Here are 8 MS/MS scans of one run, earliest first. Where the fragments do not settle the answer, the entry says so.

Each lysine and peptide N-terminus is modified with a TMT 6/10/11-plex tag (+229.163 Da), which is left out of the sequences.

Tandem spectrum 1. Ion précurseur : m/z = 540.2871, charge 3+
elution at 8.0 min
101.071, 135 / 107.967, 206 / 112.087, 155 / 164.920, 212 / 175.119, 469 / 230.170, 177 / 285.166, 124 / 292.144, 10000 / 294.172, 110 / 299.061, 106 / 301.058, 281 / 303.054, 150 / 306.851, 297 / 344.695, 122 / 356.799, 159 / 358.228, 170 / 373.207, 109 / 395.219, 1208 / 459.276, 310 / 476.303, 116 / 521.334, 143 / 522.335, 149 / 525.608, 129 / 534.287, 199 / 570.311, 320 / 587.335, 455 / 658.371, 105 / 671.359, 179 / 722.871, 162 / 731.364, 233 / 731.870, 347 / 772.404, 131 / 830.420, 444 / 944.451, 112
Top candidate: TQAGAINQESSRQ, probability 50%
Observed mass: 1617.839 Da
Matched peaks: b2 (459.28), b4 (587.34), b5 (658.37), y2-H2O (285.17), y8-NH3 (944.45), b4-NH3 (570.31), precursor-H2O+++ (534.29), immonium Q (101.07), immonium R-NH3 (112.09), intact tag (230.17)

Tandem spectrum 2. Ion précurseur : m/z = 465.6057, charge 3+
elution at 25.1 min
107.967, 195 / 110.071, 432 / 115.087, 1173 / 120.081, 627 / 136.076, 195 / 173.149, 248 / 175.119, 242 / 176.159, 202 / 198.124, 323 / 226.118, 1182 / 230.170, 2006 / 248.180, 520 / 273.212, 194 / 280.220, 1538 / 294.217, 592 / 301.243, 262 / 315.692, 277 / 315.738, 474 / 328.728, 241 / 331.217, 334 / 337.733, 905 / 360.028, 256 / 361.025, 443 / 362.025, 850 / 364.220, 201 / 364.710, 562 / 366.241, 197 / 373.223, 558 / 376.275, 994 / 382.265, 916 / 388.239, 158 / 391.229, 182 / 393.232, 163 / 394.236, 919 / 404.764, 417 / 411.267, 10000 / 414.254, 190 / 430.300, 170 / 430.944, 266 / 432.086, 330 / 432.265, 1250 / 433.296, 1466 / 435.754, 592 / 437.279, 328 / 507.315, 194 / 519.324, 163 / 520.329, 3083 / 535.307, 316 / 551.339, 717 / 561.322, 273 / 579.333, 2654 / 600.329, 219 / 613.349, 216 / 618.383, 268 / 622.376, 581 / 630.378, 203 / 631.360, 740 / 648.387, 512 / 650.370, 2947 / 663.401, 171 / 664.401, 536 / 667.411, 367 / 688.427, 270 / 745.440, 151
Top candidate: TTFAPQSGK, probability 99%
Molecular formula: C57[13C]8H105N13[15N]2O18
Monoisotopic mass: 1393.7971 Da
Protein: Voltage-dependent anion-selective channel (D9IG67)
Observed mass: 1393.795 Da
Peptide ends: one end was not made by the enzyme
Matched peaks: y1 (376.28), y2 (433.30), y3 (520.33), y4 (648.39), y5 (745.44), y5++ (373.22), b1 (331.22), b2 (432.27), b3 (579.33), b4 (650.37), y4-H2O (630.38), y4-NH3 (631.36), y4-H2O++ (315.69), y5-H2O++ (364.22), y5-NH3++ (364.71), b2-H2O (414.25), b3-H2O (561.32), a3 (551.34), a4 (622.38), immonium F (120.08), intact tag (230.17)

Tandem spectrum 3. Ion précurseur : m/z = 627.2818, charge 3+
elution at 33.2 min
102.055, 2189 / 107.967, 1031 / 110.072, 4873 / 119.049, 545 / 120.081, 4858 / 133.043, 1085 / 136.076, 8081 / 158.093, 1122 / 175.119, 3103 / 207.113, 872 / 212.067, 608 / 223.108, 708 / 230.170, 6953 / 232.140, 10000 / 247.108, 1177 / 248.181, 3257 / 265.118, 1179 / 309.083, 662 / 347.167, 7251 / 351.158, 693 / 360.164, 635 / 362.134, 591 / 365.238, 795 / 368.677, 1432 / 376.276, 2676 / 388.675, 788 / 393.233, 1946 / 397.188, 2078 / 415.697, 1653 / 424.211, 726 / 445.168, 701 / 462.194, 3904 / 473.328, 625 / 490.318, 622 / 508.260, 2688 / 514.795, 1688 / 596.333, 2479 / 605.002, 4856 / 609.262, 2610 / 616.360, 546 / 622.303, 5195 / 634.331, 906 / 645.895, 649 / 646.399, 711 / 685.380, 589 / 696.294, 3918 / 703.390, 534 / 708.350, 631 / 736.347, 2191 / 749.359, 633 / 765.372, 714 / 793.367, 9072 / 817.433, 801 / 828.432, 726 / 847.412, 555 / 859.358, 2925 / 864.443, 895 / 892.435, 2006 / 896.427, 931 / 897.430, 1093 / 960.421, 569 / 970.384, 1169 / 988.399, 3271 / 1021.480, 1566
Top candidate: YDNNGVEYSFN[+0.9840]DGR, probability 99%
Molecular formula: C78[13C]4H115N20[15N]O30
Monoisotopic mass: 1878.8223 Da
Protein: Hemocyanin subunit 6 (K4EJG5)
Observed mass: 1878.824 Da
Matched peaks: y1 (175.12), y2 (232.14), y3 (347.17), y4 (462.19), y5 (609.26), y6 (696.29), y7 (859.36), y8 (988.40), b1 (393.23), b2 (508.26), b3 (622.30), b4 (736.35), b5 (793.37), b6 (892.44), b7 (1021.48), y1-NH3 (158.09), y4-NH3 (445.17), y8-H2O (970.38), a1 (365.24), a4 (708.35), a5 (765.37), a6 (864.44), immonium E (102.06), immonium F (120.08), immonium Y (136.08), intact tag (230.17)

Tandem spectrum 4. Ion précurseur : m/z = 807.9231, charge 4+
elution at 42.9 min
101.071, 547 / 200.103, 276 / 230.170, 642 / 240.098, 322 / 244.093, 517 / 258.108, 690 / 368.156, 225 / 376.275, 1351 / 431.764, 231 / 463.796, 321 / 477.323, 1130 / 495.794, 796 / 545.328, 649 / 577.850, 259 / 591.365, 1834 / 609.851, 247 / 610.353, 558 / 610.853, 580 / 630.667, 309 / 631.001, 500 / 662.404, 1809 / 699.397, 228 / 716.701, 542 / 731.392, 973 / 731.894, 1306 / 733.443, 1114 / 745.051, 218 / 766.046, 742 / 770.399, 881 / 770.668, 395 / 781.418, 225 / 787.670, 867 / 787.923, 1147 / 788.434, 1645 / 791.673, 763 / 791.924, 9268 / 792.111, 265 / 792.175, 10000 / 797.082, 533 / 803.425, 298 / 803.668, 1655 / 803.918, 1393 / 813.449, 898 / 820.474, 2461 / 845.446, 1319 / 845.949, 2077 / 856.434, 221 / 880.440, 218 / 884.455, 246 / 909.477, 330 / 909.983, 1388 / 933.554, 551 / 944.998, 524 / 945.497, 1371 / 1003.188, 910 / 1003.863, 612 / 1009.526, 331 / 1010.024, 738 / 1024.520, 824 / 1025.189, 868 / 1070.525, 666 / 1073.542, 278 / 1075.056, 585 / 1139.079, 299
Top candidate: KM[+15.9949]QQVENELDQAQEQLSAANTK, carrying a sodium ion in place of a proton (+21.982 Da) at an undetermined site, probability 90%
Protein: Tropomyosin (A4URH3)
Observed mass: 3227.663 Da
Matched peaks: y1 (376.28), y2 (477.32), y3 (591.37), y4 (662.40), y5 (733.44), y6 (820.47), y7 (933.55), y12++ (770.40), y14++ (884.46), y17++ (1070.53), b3++ (431.76), b4++ (495.79), b5++ (545.33), b6++ (609.85), b8++ (731.39), b10++ (845.45), b11++ (909.48), b12++ (945.00), precursor-CH4SO++++ (791.92), precursor-H2O++++ (803.43), precursor-NH3++++ (803.67), immonium Q (101.07), intact tag (230.17), b8++ 13C (731.89), precursor-CH4SO++++ 13C (792.18), precursor-NH3++++ 13C (803.92), b10++ 13C (845.95)

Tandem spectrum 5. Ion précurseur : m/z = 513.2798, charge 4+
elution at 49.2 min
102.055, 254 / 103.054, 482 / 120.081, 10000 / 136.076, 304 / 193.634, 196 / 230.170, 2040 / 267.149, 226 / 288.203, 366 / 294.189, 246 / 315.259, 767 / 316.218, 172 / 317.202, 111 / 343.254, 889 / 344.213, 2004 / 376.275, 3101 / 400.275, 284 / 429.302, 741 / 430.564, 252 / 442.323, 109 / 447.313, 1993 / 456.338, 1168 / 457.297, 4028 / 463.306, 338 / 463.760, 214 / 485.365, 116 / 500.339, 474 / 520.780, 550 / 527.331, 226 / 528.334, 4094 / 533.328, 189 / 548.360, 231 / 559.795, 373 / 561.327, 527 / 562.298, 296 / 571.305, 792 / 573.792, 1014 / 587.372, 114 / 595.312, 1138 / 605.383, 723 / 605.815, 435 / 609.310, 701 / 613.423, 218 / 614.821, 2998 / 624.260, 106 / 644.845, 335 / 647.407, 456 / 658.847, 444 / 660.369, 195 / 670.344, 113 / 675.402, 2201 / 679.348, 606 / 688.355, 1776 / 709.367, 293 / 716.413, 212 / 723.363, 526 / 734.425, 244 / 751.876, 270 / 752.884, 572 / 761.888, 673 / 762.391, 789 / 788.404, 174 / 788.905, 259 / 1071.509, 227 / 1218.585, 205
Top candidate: NLAFFSTNAVEGTAK + a sodium ion in place of a proton (+21.982 Da) (site open), probability 90%
Protein: Sodium/potassium-transporting ATPase subunit alpha (R4VGQ9)
Observed mass: 2049.090 Da
Matched peaks: y1 (376.28), y2 (447.31), y3 (548.36), y4 (605.38), y7++ (463.76), y8++ (520.78), y9++ (571.31), y10++ (614.82), y11++ (688.36), y12++ (761.89), b1 (344.21), b2 (457.30), b3 (528.33), b4 (675.40), y4-H2O (587.37), y4-H2O++ (294.19), y9-H2O++ (562.30), y10-H2O++ (605.82), y11-H2O++ (679.35), y12-H2O++ (752.88), y13-H2O++ (788.40), a1 (316.22), a2 (429.30), a3 (500.34), a4 (647.41), immonium F (120.08), intact tag (230.17), y12++ 13C (762.39), y13-H2O++ 13C (788.91)

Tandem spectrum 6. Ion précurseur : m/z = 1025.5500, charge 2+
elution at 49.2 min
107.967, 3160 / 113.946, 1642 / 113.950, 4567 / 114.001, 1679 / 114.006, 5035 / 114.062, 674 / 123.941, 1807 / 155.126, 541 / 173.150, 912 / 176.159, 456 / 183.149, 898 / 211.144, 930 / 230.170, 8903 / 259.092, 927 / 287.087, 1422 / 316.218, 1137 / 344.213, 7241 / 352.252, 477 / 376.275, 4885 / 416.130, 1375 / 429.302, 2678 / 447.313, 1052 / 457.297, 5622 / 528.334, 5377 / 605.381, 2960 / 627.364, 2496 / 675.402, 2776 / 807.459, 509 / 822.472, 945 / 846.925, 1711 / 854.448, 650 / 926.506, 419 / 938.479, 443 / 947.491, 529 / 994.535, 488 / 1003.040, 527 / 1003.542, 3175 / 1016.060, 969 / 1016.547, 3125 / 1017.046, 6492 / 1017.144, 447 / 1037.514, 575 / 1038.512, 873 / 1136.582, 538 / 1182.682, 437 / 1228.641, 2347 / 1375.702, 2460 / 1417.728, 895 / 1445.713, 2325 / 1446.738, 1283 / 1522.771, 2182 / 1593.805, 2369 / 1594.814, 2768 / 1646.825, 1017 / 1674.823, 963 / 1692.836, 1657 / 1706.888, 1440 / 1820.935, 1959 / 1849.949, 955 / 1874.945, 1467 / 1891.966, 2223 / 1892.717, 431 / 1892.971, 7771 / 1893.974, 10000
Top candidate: NLAFFSTNAVEGTAK and a sodium ion in place of a proton (+21.982 Da), position not fixed by the fragments, probability 90%
Protein: Sodium/potassium-transporting ATPase subunit alpha (R4VGQ9)
Observed mass: 2049.085 Da
Matched peaks: y1 (376.28), y2 (447.31), y4 (605.38), y7 (926.51), y10 (1228.64), y11 (1375.70), y12 (1522.77), y13 (1593.81), y14 (1706.89), b1 (344.21), b2 (457.30), b3 (528.33), b4 (675.40), b5 (822.47), b11 (1445.71), b14 (1674.82), a1 (316.22), a2 (429.30), a11 (1417.73), a14 (1646.83), precursor-H2O++ (1016.55), precursor-NH3++ (1017.05), intact tag (230.17), y13 13C (1594.81)

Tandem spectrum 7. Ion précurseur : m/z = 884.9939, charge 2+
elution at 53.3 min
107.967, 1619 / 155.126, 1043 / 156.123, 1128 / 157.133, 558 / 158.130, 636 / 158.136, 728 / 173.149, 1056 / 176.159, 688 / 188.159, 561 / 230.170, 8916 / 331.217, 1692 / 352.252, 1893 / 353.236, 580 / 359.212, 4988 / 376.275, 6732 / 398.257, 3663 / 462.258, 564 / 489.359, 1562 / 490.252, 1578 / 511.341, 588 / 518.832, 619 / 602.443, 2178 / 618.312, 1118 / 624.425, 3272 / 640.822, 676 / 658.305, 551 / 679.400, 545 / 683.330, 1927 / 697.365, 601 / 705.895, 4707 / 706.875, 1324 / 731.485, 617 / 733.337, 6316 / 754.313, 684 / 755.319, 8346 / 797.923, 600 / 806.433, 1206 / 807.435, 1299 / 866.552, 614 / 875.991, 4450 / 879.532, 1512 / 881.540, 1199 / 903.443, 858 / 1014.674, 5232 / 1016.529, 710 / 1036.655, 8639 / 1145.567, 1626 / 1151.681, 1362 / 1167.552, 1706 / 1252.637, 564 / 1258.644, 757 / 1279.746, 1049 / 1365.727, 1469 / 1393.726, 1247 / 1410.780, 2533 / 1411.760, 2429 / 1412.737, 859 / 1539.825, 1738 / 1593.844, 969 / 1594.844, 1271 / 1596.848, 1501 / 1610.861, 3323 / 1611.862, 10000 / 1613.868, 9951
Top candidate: EMQDGILELIK with a sodium ion in place of a proton (+21.982 Da) (unlocalised), probability 90%
Protein: Arginine kinase (Q9NH48)
Observed mass: 1767.973 Da
Matched peaks: y1 (376.28), y2 (489.36), y3 (602.44), y5 (866.55), y7 (1036.66), y7++ (518.83), y8 (1151.68), y9 (1279.75), y10 (1410.78), y10++ (705.90), b1 (359.21), b2 (490.25), b3 (618.31), b4 (733.34), b6 (903.44), b7 (1016.53), b8 (1167.55), b10 (1393.73), a1 (331.22), a2 (462.26), a10 (1365.73), precursor-H2O++ (875.99), intact tag (230.17)

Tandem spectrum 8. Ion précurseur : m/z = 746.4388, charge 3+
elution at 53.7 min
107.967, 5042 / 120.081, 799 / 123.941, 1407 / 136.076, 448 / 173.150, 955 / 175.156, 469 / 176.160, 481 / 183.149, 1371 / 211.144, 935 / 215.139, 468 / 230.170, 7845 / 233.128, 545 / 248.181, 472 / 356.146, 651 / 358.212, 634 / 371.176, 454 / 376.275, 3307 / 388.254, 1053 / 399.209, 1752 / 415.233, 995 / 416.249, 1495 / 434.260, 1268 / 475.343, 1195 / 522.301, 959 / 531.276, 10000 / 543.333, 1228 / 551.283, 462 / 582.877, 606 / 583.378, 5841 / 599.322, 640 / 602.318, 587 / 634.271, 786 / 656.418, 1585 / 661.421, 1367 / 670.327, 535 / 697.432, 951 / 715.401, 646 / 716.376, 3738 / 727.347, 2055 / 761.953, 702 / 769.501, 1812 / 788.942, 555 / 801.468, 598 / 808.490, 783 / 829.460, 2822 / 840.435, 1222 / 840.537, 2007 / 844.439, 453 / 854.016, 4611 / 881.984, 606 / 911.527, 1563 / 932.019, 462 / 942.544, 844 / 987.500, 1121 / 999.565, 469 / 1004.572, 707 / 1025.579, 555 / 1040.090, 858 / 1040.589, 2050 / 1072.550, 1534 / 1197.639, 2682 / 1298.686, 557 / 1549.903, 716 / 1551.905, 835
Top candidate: WN[+0.9840]AIELDKFWVK, probability 99%
Molecular formula: C100[13C]12H168N19[15N]3O25
Monoisotopic mass: 2236.2865 Da
Protein: Hemocyanin subunit 6 (K4EJG5)
Observed mass: 2236.295 Da
Matched peaks: y1 (376.28), y2 (475.34), y3 (661.42), y4 (808.49), y5++ (583.38), y7++ (697.43), y8++ (761.95), y10++ (854.02), y11++ (911.53), b1 (416.25), b2 (531.28), b3 (602.32), b4 (715.40), b5 (844.44), b7 (1072.55), b9++ (788.94), b10++ (881.98), a1 (388.25), immonium F (120.08), intact tag (230.17)

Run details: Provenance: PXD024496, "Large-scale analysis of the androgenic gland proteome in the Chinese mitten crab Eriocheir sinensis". Source species: Eriocheir sinensis. Proteome profiling of the androgenic gland of the Chinese mitten crab, part of a genome project that combined multiple omics to study sexual development. Androgenic gland samples from three crabs were analysed with no experimental groups. The sample: material: androgenic gland. The proteins were cleaved with trypsin. MS/MS on Q Exactive HF, fragmentation by HCD.